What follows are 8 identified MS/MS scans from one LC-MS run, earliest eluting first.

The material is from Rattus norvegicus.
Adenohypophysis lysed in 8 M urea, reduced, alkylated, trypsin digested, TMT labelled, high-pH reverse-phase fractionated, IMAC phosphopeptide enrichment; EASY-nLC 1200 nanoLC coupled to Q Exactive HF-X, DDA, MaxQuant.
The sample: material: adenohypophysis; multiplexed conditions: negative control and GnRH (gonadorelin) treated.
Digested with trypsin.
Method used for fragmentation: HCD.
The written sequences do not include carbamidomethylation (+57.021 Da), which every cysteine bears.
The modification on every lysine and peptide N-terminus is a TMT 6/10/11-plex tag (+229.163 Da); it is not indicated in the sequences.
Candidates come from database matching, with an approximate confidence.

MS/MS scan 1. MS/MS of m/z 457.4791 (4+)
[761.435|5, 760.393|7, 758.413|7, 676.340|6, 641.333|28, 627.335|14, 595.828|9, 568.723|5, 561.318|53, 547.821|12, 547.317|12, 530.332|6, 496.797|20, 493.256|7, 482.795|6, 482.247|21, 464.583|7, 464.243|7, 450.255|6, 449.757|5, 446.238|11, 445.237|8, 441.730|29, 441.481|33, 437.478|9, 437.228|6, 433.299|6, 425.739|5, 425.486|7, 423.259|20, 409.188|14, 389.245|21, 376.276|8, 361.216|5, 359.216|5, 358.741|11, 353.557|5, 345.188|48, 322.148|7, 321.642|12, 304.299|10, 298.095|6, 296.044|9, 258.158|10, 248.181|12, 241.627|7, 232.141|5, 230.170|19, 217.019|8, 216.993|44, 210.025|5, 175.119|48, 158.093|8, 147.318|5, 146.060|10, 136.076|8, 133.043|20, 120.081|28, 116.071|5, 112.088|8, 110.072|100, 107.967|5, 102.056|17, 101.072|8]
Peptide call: EKEFECHSM(+15.99)R - 0.99
Mods: oxidation on M9
Calculated monoisotopic mass: 1825.8857 Da
Bond coverage: 8 of 9
Fragment assignments:
175.119,y1
409.188,y3
359.216,b1
358.741,b2^2
423.259,b3^2
496.797,b4^2
561.318,b5^2
641.333,b6^2
158.093,y1-NH3
258.158,y2-CH4SO
345.188,y3-CH4SO
482.247,y4-CH4SO
441.481,p-CH4SO^4
102.056,E immonium
110.072,H immonium
112.088,R-NH3 immonium
120.081,F immonium
133.043,C(cam) immonium
230.170,intact tag
441.730,p-CH4SO^4+i

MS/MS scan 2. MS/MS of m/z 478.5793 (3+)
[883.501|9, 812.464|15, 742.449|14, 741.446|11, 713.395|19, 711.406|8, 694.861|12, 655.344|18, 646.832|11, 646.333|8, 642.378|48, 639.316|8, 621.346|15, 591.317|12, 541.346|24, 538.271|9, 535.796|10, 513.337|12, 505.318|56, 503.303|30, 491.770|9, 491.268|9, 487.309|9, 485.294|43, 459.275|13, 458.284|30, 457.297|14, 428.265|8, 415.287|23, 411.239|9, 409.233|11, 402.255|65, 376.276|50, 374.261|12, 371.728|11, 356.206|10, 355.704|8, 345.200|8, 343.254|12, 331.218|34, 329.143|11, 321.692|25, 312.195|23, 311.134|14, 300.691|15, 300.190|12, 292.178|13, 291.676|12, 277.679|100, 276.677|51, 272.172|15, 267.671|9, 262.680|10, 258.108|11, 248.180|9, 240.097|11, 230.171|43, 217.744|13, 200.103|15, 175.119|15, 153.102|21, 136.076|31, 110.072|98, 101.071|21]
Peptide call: DLYSSTEHPR - 0.99
Mods: only the fixed ones
Calculated monoisotopic mass: 1432.7149 Da
Bond coverage: 8 of 9
Fragment assignments:
175.119,y1
272.172,y2
409.233,y3
538.271,y4
639.316,y5
345.200,b1
458.284,b2
621.346,b3
110.072,H immonium
136.076,Y immonium
230.171,intact tag

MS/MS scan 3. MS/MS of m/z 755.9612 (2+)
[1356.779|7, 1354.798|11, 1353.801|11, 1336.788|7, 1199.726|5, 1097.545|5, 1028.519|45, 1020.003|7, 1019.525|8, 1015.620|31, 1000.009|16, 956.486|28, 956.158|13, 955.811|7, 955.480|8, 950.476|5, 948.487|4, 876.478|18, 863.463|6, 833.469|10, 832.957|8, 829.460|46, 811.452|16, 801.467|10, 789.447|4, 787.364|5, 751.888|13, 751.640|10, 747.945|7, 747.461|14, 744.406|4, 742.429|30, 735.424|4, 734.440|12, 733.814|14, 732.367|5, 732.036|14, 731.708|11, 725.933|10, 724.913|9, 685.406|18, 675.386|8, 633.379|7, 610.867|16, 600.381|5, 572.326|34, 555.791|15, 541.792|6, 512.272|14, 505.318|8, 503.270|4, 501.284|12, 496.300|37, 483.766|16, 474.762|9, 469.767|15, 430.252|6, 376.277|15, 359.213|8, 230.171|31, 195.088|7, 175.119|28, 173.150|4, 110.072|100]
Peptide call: KELADIAHR - 0.90
Mods: only the fixed ones
Calculated monoisotopic mass: 1509.9033 Da
Bond coverage: 3 of 8
Fragment assignments:
175.119,y1
496.300,y4
1015.620,b5
1199.726,b7
600.381,b7^2
1336.788,b8
110.072,H immonium
230.171,intact tag
Probable second peptide in the scan: EAAALGSHGSCSSEVEKETQEK (4+, m/z 756.14): y1 376.277, b2 430.252, b3 501.284, y2 505.318, b4 572.326, y3 633.379, b5 685.406, b6 742.429, b7 829.460, y5 863.463

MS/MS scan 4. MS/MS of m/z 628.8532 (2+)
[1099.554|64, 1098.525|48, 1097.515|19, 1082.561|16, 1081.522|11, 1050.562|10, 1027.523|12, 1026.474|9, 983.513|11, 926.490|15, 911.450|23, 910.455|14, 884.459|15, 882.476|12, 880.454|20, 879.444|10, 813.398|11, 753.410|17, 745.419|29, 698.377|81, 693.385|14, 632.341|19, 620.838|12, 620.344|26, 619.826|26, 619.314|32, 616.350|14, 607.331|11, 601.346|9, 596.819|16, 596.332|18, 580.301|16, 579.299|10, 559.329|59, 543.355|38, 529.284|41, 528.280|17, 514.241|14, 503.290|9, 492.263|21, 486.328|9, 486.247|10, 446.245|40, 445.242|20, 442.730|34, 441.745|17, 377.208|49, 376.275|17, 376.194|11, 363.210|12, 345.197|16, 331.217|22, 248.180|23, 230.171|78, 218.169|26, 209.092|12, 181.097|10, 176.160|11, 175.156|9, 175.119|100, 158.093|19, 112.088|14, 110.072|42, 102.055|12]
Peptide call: TLDGHMVVR - 0.99
Mods: only the fixed ones
Calculated monoisotopic mass: 1255.6910 Da
Bond coverage: 8 of 8
Fragment assignments:
175.119,y1
698.377,y6
813.398,y7
926.490,y8
331.217,b1
559.329,b3
616.350,b4
753.410,b5
377.208,b5^2
884.459,b6
442.730,b6^2
983.513,b7
492.263,b7^2
158.093,y1-NH3
620.344,p-NH3^2
110.072,H immonium
112.088,R-NH3 immonium
230.171,intact tag

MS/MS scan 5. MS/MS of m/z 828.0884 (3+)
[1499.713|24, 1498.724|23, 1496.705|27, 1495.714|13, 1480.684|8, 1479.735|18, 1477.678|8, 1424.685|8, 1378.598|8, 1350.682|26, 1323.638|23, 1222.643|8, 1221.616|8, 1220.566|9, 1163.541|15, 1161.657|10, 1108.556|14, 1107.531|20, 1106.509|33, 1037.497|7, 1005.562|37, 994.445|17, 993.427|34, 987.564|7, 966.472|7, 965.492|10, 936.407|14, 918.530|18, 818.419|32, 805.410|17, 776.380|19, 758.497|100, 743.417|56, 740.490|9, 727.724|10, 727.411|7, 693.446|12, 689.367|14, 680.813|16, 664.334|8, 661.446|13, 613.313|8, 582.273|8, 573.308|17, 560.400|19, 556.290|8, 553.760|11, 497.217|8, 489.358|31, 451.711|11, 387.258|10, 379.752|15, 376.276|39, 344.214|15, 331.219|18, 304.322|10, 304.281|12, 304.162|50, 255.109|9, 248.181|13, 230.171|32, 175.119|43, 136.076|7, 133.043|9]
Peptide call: NPDGYCGLGGTGVSCPTAIK - 0.99
Mods: only the fixed ones
Calculated monoisotopic mass: 2481.2398 Da
Bond coverage: 17 of 19
Fragment assignments:
376.276,y1
489.358,y2
560.400,y3
661.446,y4
758.497,y5
379.752,y5^2
918.530,y6
1005.562,y7
1161.657,y9
344.214,b1
556.290,b3
613.313,b4
776.380,b5
936.407,b6
993.427,b7
1106.509,b8
1163.541,b9
1220.566,b10
1477.678,b13
740.490,y5-H2O
987.564,y7-H2O
133.043,C(cam) immonium
136.076,Y immonium
230.171,intact tag

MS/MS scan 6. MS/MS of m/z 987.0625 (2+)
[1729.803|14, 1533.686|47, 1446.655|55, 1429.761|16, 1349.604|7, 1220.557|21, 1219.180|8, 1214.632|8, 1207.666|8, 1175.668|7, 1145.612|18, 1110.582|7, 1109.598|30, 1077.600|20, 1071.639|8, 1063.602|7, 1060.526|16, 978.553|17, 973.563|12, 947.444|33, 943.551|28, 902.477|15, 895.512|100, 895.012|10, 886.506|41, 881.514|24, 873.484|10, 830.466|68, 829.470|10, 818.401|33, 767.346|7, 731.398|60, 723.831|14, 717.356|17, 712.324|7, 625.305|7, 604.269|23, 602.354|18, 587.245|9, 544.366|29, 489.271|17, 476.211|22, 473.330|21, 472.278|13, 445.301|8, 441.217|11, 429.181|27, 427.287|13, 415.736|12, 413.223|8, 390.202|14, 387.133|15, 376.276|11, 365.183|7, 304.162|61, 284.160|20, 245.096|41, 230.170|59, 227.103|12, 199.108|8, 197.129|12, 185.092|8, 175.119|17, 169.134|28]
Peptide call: NQTLTDWLLDAPK - 0.90
Mods: only the fixed ones
Calculated monoisotopic mass: 1972.1035 Da
Bond coverage: 5 of 12
Fragment assignments:
376.276,y1
473.330,y2
544.366,y3
1071.639,y7
472.278,b2
902.477,b6
1429.761,b10
978.553,p-NH3^2
230.170,intact tag
Probable second peptide in the scan: CVLEVISDSLSKPSPM(+15.99)PVSPECLETLQGDER (4+, m/z 987.51): y1 175.119, y2 304.162, y4 476.211, b2 489.271, b3 602.354, y5 604.269, y6 717.356, b4 731.398, y7 818.401, b5 830.466, b6 943.551, y8 947.444, y9 1060.526, b8 1145.612, y10 1220.557, y11 1349.604, y12 1446.655, y13 1533.686, y15 1729.803

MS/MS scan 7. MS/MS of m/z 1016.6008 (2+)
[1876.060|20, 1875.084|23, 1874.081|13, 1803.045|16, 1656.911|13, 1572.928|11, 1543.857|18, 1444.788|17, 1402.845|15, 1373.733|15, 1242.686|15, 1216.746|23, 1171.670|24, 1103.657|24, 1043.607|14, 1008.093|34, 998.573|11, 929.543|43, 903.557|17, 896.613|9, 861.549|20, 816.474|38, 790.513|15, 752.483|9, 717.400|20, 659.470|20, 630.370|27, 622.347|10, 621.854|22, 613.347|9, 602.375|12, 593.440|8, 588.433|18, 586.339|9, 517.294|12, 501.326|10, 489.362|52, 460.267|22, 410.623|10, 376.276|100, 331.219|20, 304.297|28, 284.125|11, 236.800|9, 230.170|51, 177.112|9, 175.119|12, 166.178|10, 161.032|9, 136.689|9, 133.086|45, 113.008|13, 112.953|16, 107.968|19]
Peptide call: TEGLSVLNQAMAVIK - 0.99
Mods: only the fixed ones
Calculated monoisotopic mass: 2031.1804 Da
Bond coverage: 14 of 14
Fragment assignments:
376.276,y1
489.362,y2
588.433,y3
659.470,y4
790.513,y5
861.549,y6
1103.657,y8
1216.746,y9
1402.845,y11
1572.928,y13
331.219,b1
460.267,b2
517.294,b3
630.370,b4
717.400,b5
816.474,b6
929.543,b7
1043.607,b8
1171.670,b9
1242.686,b10
1373.733,b11
1444.788,b12
1543.857,b13
1656.911,b14
602.375,a4
1008.093,p-NH3^2
230.170,intact tag

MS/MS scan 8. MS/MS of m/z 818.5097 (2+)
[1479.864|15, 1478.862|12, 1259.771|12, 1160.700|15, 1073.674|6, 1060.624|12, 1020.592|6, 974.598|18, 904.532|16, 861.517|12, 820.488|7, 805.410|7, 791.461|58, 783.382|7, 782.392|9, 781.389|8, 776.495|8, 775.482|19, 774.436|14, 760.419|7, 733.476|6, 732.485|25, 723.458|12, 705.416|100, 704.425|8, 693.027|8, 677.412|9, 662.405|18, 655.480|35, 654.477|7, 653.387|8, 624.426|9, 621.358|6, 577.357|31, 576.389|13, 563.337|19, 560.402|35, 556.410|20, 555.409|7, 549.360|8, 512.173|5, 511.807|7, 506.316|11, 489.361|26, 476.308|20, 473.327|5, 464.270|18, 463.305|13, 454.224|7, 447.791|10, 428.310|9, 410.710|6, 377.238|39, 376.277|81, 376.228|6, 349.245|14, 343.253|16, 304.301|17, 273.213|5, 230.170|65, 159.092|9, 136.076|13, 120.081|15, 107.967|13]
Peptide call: FVSVLEGVLSK - 0.99
Mods: only the fixed ones
Calculated monoisotopic mass: 1635.0013 Da
Bond coverage: 9 of 10
Fragment assignments:
376.277,y1
463.305,y2
576.389,y3
732.485,y5
861.517,y6
974.598,y7
1073.674,y8
1160.700,y9
1259.771,y10
377.238,b1
476.308,b2
563.337,b3
662.405,b4
775.482,b5
904.532,b6
1060.624,b8
349.245,a1
120.081,F immonium
230.170,intact tag